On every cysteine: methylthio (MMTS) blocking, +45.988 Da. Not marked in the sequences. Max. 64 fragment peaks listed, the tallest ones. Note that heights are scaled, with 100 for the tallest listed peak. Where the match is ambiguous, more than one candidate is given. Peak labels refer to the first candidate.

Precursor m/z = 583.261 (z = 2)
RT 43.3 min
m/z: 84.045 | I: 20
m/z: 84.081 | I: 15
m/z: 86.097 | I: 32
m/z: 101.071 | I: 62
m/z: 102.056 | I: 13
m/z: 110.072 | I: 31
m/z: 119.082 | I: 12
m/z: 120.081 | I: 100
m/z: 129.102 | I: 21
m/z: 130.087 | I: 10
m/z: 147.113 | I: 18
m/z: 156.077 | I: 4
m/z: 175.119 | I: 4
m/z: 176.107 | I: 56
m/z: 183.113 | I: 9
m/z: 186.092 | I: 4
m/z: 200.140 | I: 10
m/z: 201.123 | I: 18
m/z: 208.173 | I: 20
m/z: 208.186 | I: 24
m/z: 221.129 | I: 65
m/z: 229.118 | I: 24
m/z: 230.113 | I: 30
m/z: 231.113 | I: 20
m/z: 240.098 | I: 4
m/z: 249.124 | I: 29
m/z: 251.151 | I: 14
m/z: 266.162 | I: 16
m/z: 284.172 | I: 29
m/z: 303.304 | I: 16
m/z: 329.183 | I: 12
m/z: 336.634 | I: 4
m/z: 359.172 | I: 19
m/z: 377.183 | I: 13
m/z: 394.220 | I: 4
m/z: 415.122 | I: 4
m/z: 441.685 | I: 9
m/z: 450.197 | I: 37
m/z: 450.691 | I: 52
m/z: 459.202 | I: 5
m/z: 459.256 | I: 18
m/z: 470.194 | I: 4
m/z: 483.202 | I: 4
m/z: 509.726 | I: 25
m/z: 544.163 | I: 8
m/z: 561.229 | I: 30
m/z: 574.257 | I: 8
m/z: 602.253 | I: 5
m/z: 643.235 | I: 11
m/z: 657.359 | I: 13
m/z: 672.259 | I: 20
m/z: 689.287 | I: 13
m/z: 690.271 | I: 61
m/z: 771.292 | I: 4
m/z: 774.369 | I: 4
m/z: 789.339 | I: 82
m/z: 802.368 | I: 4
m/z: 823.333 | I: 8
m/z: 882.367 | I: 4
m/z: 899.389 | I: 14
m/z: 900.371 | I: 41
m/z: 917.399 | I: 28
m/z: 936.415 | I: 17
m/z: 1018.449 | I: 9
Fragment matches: 147.113: y1 +K | 284.172: y2 +H | 561.229: y4 +CQ | 690.271: y5 +E | 789.339: y6 +V | 917.399: y7 +Q | 459.202: y7^2 | 1018.449: y8 +T | 509.726: y8^2 | 249.124: b2 +FT | 377.183: b3 +Q | 129.102: y1-H2O | 130.087: y1-NH3 | 266.162: y2-H2O | 394.220: y3-H2O | 672.259: y5-H2O | 336.634: y5-H2O^2 | 899.389: y7-H2O | 900.371: y7-NH3 | 450.197: y7-H2O^2 | 450.691: y7-NH3^2 | 231.113: b2-H2O | 359.172: b3-H2O | 221.129: a2 | 574.257: p-H2O^2 | 201.123: internal VE-CO | 229.118: internal VE | 230.113: internal TQ | 329.183: internal TQV | 415.122: internal CQH | 544.163: internal ECQH | 84.045: immonium E-H2O | 84.081: immonium K-NH3 | 101.071: immonium Q | 102.056: immonium E | 110.072: immonium H | 120.081: immonium F
Candidate peptides: {"FTQVECQHK": "high, 99%"}
Modified residues: only the fixed ones
Elemental formula: C49H76N14O15S2
Backbone bonds with an ion: 7 of 8
Precursor neutral mass: 1164.507 Da

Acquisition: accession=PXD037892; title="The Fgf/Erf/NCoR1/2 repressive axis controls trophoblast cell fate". Species sampled: Mus musculus. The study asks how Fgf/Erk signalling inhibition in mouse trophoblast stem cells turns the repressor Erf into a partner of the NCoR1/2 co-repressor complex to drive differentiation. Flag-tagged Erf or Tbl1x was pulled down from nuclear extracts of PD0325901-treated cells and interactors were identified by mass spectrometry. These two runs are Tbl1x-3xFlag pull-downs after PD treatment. Experimental condition: strain: TSGFP trophoblast stem cell line; material: trophoblast stem cells; genotype: Tbl1x-3xFlag overexpression; treatment: PD0325901; dose: 3 µM; extract: anti-FLAG co-immunoprecipitation of nuclear extract, on-bead digest; method: Q Exactive HF. The digestion used trypsin. Fragmentation by HCD.